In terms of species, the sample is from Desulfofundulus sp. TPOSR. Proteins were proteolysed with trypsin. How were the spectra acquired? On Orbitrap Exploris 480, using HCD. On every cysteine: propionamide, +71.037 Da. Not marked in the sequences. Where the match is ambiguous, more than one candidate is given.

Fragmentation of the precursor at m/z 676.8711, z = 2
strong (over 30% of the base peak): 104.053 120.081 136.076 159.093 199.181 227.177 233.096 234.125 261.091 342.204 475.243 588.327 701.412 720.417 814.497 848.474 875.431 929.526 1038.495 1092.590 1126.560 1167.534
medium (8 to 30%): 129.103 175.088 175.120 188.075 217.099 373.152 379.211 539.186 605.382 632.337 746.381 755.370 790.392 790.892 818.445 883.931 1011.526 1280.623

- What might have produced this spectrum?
  LLDYQDIIFGR
Confidence in the match: near certain, 99%

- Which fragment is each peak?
  120.081: imm(F), 136.076: imm(Y), 175.120: y1, 199.181: a2, 227.177: b2, 342.204: b3, 379.211: y3, 605.382: y5, 848.474: y7, 1011.526: y8, 1126.560: y9
Likely also present: NFWADLLEYEQEKGER [z=3] - 746.381: y6, 875.431: y7, 1038.495: y8, 1167.534: y9, 1280.623: y10